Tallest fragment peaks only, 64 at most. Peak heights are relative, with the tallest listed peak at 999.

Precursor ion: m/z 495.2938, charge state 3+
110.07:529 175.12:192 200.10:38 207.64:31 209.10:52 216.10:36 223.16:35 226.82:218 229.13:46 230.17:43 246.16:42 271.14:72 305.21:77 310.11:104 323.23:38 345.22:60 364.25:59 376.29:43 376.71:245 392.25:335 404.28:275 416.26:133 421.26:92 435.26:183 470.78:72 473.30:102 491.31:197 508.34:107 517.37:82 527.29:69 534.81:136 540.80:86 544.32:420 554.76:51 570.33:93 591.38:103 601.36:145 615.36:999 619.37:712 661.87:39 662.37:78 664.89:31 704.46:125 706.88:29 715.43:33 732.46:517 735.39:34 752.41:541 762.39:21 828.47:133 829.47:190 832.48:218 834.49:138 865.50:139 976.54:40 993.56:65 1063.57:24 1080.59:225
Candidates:
1. [TMTpro]-VSQLHAQAVAR, probability 99%
Modified residues: a TMTpro tag on the N-terminus
Monoisotopic mass: 1482.8592 Da
Precursor error: +0.3 ppm
Explained intensity: 77%
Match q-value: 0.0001
Protein match: RNA polymerase sigma factor (fliA, Q6MI54)
Protein positions: 234-244
Observed mass: 1482.860 Da
Interpreted peaks:
imm. H 110.07
y1 175.12
AQ internal 200.10
HA internal 209.10
SQ internal 216.10
y2-NH3 229.13
y2 246.16
AQA internal 271.14
intact tag 305.21
y3 345.22
a1 376.29
y7²⁺ 376.71
b1 404.28
y4 416.26
b5²⁺ 435.26
b6²⁺ 470.78
b2-H2O 473.30
b2 491.31
y5-NH3 527.29
b7²⁺ 534.81
y10²⁺ 540.80
y5 544.32
b8²⁺ 570.33
a3 591.38
b3-H2O 601.36
y6 615.36
b3 619.37
a4 704.46
b4-NH3 715.43
b4 732.46
y7-NH3 735.39
y7 752.41
y8 865.50
y9-NH3 976.54
y9 993.56
y10-NH3 1063.57
y10 1080.59

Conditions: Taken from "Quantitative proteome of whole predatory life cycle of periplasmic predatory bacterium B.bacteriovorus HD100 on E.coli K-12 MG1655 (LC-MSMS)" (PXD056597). The biological material was derived from Bdellovibrio bacteriovorus HD100. Conditions of this sample: strain: HD100 and K-12 MG1655; material: cell pellet; genotype: wild type; medium: Ca/HEPES buffer. Peptides were generated by digestion with trypsin. Acquired on Orbitrap Fusion Lumos.